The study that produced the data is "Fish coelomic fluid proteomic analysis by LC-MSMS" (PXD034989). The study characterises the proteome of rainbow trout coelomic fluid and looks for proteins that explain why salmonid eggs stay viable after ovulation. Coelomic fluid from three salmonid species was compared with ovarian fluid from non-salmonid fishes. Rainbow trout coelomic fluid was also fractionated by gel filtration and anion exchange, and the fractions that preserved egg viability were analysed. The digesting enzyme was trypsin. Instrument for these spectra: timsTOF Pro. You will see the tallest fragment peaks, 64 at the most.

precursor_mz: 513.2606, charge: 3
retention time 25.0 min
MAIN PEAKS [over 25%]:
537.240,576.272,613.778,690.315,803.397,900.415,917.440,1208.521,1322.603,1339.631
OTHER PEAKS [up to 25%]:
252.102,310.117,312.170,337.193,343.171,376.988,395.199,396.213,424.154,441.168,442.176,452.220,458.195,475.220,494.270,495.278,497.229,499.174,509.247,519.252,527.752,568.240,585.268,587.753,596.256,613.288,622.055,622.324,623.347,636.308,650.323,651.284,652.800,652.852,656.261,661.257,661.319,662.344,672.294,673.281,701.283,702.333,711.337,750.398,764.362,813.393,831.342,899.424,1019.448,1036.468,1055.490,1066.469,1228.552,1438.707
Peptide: VVLGDHNLNTNEGR (confidence 0.99)
PTMs: none | Molecular formula: C63H104N22O23 | Error: -2.9 ppm | Cleavages seen: 10 of 13 | Measured neutral mass: 1536.760 Da | Stretches of unproven order: N11-R14
Annotated peaks: [(475.220, "y4"), (576.272, "y5"), (690.315, "y6"), (803.397, "y7"), (917.440, "y8"), (527.752, "y9++"), (585.268, "y10++"), (613.778, "y11++"), (1339.631, "y12"), (1438.707, "y13"), (343.171, "y3-H2O"), (458.195, "y4-NH3"), (673.281, "y6-NH3"), (899.424, "y8-H2O"), (900.415, "y8-NH3"), (1322.603, "y12-NH3"), (661.319, "y12-H2O++"), (711.337, "y13-NH3++"), (424.154, "int. GDHN")]